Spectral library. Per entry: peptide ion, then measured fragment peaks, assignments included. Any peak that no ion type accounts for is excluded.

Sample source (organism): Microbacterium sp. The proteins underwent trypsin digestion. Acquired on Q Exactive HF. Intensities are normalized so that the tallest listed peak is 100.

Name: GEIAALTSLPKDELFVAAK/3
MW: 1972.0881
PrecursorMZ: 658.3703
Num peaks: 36
143.081 10 internal AA
147.113 31 y1
157.133 33 internal IA-CO
159.076 67 a2
171.076 3 internal TS-H2O
185.128 43 internal IA
187.071 100 b2
187.145 3 internal LT-CO
189.088 3 internal TS
197.129 8 internal LT-H2O
200.139 9 y2-H2O
211.144 5 internal LP
215.139 13 internal LT
218.150 29 y2
226.155 13 internal PK
256.166 28 internal IAA
268.165 4 y5++
272.159 16 a3
284.160 18 internal LTS-H2O
286.178 3 internal ALT
289.186 31 y3
300.156 32 b3
302.169 4 internal LTS
343.197 4 a4
357.215 5 internal AALT
371.192 9 b4
388.257 10 y4
442.232 4 b5
535.321 3 y5
555.318 3 b6
583.310 3 internal PKDEL
730.377 14 internal PKDELF
892.475 4 y8
1117.626 51 y10
1317.735 8 y12
1318.738 9 y12 M+1
Estimated probability: 99%

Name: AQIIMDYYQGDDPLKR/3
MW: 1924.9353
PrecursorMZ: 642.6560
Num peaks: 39
136.076 52 imm(Y)
172.108 6 a2
175.119 25 y1
183.077 41 b2-NH3
183.149 1 internal PL-CO
199.180 23 internal II-CO
200.103 100 b2
211.143 2 internal PL
217.137 10 internal IM-CO
227.176 16 internal II
245.131 2 internal IM
247.074 10 internal MD
251.103 6 internal DY-CO
279.097 3 internal DY
292.129 2 internal YQ
299.139 5 internal YY-CO
303.213 2 y2
313.188 16 b3
327.135 2 internal YY
360.158 12 internal IMD
410.138 10 internal MDY
473.242 2 internal IIMD
496.322 1 y4-NH3
513.351 52 y4
523.221 2 internal IMDY
573.203 2 internal MDYY
628.379 10 y5
743.404 2 y6
800.424 25 y7
911.460 6 y8-NH3
928.483 12 y8
1091.547 13 y9
1254.599 5 y10
1255.608 5 y10 M+1
1352.621 1 y11-NH3
1369.642 5 y11
1370.638 7 y11 M+1
1500.680 5 y12
1501.680 7 y12 M+1
Estimated probability: 99%

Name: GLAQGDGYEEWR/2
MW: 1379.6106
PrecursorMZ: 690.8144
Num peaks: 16
101.071 10 imm(Q)
136.075 10 imm(Y)
143.118 91 a2
158.091 8 y1-NH3
171.113 77 b2
175.118 28 y1
200.103 52 internal AQ
242.150 26 b3
361.198 26 y2
490.244 9 y3
619.284 14 y4
839.362 44 y6
1011.418 100 y8
1122.444 13 y9-NH3
1139.469 27 y9
1210.514 14 y10
Estimated probability: 99%

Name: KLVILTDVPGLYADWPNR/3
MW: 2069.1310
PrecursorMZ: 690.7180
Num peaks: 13
155.081 43 internal PG
159.092 22 imm(W)
175.119 23 y1
268.166 15 internal PGL
386.214 48 y3
572.296 100 y4
687.319 19 y5
758.357 37 y6
783.496 18 b7
882.572 38 b8
921.417 39 y7
1036.645 15 b10
1091.542 15 y9
Estimated probability: 99%